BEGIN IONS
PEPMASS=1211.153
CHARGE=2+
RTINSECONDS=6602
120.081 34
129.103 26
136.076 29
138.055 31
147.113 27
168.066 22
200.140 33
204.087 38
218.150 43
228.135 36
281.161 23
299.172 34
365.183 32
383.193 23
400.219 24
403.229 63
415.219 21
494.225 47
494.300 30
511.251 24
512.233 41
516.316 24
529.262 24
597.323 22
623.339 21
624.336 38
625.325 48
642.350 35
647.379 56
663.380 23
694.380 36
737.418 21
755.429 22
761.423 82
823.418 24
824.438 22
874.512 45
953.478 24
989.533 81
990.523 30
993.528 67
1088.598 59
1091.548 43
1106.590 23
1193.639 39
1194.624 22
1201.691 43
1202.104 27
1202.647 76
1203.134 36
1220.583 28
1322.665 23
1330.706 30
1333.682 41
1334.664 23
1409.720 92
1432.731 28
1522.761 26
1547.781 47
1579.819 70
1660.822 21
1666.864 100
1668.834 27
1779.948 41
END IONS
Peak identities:
* 147.113 = y1
* 218.150 = y2
* 494.300 = y4
* 623.339 = y5
* 694.380 = y6
* 823.418 = y7
* 993.528 = y9
* 1193.639 = y11
* 597.323 = y11++
* 1322.665 = y12
* 1409.720 = y13
* 1579.819 = y15
* 1666.864 = y16
* 1779.948 = y17
* 228.135 = b2
* 299.172 = b3
* 400.219 = b4
* 529.262 = b5
* 642.350 = b6
* 755.429 = b7
* 129.103 = y1-H2O
* 1088.598 = y10-H2O
* 281.161 = b3-H2O
* 383.193 = b4-NH3
* 511.251 = b5-H2O
* 512.233 = b5-NH3
* 624.336 = b6-H2O
* 625.325 = b6-NH3
* 737.418 = b7-H2O
* 200.140 = a2
* 1202.647 = p-NH3++
* 415.219 = internal-ATEL
* 136.076 = imm(Y)
Call: QVATELLSGISESLGLEAEYIAK (probable, 90%)
Calculated mass: 2420.2686 Da
Share of listed intensity explained: 53%
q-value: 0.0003
Neutral mass: 2420.291 Da

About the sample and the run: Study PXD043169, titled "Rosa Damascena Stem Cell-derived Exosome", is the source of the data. Sample origin: Rosa x damascena. Sample conditions: material: stem cell-derived exosome; extract: SDS-PAGE in-gel tryptic digest. The proteins had been digested by trypsin. The data come from Q Exactive.